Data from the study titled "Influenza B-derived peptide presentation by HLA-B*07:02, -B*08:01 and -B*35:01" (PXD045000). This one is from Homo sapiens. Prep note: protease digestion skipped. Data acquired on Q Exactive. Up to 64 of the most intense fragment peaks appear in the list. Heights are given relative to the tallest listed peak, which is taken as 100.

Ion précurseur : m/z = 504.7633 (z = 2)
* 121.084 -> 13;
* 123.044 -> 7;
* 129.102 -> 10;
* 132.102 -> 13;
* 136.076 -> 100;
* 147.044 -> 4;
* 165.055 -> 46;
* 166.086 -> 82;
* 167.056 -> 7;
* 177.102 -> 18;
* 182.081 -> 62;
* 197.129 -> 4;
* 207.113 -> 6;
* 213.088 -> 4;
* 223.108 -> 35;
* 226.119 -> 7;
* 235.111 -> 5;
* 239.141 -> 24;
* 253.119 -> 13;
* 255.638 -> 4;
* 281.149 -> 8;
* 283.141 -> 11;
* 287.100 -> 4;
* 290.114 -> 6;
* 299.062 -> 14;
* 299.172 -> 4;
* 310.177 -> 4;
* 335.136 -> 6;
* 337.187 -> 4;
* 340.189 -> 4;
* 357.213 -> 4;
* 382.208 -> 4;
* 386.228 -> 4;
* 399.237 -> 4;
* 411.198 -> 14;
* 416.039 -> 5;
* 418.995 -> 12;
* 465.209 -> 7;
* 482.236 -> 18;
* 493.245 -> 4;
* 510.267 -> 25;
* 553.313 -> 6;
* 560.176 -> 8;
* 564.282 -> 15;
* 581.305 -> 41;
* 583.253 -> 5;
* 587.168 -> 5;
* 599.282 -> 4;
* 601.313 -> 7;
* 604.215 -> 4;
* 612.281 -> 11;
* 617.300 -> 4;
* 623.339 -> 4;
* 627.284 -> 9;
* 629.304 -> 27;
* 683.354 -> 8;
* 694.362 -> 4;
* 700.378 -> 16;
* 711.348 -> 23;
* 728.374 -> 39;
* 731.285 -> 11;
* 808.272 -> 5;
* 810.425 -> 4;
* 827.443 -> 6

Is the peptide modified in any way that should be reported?
No, none to report.

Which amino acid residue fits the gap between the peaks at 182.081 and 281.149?
Gap: 99.068 | Match: valine (V) | Residue mass: 99.068

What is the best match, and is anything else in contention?
VPANQAFVY [0.99]

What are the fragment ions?
136.08: Y immonium | 182.08: y1 | 581.31: b6 | 728.37: b7 | 629.30: int. PANQAF | 510.27: b5 | 711.35: b7-NH3 | 482.24: int. PANQA | 700.38: a7 | 564.28: b6-NH3 | 411.20: int. PANQ | 283.14: int. PAN | 281.15: y2 | 827.44: b8 | 553.31: a6 | 493.25: b5-NH3 | 382.21: b4 | 197.13: b2

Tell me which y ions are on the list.
y1 and y2.

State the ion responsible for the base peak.
What appears at m/z 136.076 is Y immonium, namely the immonium ion of tyrosine.